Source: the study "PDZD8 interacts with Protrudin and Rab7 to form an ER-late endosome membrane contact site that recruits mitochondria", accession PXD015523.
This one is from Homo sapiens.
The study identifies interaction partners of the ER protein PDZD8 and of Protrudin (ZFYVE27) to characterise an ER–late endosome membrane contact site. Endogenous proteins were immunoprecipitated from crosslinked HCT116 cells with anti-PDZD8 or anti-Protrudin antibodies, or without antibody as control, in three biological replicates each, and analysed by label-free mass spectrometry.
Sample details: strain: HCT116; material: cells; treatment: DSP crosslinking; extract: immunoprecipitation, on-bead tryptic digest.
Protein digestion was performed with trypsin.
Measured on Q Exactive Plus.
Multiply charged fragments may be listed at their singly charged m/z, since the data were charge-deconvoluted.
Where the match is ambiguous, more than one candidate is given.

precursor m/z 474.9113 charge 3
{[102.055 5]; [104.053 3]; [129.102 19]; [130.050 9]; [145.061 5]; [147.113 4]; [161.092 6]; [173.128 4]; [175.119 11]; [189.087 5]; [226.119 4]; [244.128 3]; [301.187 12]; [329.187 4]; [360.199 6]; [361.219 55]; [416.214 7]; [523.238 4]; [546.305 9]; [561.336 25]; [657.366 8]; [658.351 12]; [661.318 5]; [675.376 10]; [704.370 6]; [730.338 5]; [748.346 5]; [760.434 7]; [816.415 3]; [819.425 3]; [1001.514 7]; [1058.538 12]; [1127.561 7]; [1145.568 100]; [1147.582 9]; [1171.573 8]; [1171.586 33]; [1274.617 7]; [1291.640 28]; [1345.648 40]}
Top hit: DKATTSGSNSISVR, confident
Mods: none
Monoisotopic mass: 1421.7110 Da
Bonds covered: 8 of 13
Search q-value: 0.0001
Source protein: Ankyrin repeat and LEM domain-containing protein 2 (ANKLE2, Q86XL3)
Position in protein: 625-638
Species: Homo sapiens
Observed mass: 1421.712 Da
Fragment annotation:
mz,ion
175.119,y1
226.119,b2-H2O
244.128,b2
301.187,internal KAT
329.187,y6-H2O^2+
361.219,y3
416.214,b4
523.238,b11-NH3^2+
561.336,y5
657.366,y6-H2O
658.351,y6-NH3
661.318,b7
675.376,y6
730.338,b8-H2O
748.346,b8
819.425,y8